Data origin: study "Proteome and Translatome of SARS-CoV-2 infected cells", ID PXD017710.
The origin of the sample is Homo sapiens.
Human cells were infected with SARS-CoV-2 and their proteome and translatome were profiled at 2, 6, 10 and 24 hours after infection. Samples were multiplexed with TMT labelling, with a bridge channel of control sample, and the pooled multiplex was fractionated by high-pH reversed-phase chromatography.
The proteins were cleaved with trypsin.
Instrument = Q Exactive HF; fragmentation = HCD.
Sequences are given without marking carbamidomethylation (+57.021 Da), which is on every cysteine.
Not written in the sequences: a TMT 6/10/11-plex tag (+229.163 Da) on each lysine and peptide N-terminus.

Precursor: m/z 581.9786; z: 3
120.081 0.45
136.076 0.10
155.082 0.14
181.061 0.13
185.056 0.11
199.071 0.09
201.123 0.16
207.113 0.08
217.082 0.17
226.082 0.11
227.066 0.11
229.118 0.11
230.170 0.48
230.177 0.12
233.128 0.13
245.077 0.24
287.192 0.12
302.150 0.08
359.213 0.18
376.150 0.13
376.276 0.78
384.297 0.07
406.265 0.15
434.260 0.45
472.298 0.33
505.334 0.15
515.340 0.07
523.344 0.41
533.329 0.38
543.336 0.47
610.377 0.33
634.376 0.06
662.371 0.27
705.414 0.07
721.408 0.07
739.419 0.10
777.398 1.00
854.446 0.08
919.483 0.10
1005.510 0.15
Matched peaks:
- 376.276: y1 +K
- 523.344: y2 +F
- 610.377: y3 +S
- 739.419: y4 +E
- 854.446: y5 +D
- 287.192: b1 +G
- 434.260: b2 +F
- 533.329: b3 +V
- 662.371: b4 +E
- 777.398: b5 +D
- 1005.510: b7 +LD
- 721.408: y4-H2O
- 406.265: a2
- 505.334: a3
- 634.376: a4
- 199.071: internal-ES-H2O
- 201.123: internal-VE-CO
- 217.082: internal-ES
- 227.066: internal-ED-H2O
- 229.118: internal-VE
- 245.077: internal-ED
- 120.081: Imm-F
- 230.170: cleaved tag
Top hit: GFVEDLDESFK (99%)
Theoretical neutral mass: 1742.9133 Da; Precursor mass error: +0.4 ppm; Matched intensity: 72%; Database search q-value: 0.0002; Stretches of unproven order: none